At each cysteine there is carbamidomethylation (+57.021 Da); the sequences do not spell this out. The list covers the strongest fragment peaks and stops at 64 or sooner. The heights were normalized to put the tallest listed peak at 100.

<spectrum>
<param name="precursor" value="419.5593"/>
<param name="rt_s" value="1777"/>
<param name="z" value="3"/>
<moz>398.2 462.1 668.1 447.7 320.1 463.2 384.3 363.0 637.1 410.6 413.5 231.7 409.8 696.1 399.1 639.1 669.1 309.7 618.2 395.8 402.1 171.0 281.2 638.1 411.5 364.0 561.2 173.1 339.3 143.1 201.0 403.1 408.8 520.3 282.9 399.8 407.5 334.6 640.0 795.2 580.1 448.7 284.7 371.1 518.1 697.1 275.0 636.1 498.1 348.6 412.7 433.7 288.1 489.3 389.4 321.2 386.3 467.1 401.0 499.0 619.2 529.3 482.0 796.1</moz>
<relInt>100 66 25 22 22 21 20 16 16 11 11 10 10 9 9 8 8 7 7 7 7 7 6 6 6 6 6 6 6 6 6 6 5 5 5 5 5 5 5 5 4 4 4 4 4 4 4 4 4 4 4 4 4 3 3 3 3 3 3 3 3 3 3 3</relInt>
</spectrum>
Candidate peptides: {"IHYGPAGVVTDK": "99%"}
Formula: C57H89N15O17
Calculated mass: 1255.6561 Da
Mass error: -0.0 ppm
Explained intensity: 52%
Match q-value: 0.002
Cleavage: one end was not made by the enzyme
Order not fixed by the main ion series: I1-A6, D11-K12
Matched peaks:
b8²⁺: 398.2
y4: 462.1
b9²⁺: 447.7
b6²⁺: 320.1
y4 M+1: 463.2
y3: 363.0
y4²⁺: 231.7
b7: 696.1
b6: 639.1
y6: 618.2
y5: 561.2
b6 M+1: 640.0
b8: 795.2
b7 M+1: 697.1
b10²⁺: 498.1
b7²⁺: 348.6
y6 M+1: 619.2

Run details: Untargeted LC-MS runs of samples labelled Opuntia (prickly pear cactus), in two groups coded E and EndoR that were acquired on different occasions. Digestion enzyme: trypsin. Fragmentation by CID. Fragment masses are of low resolution, good to about 0.5 m/z.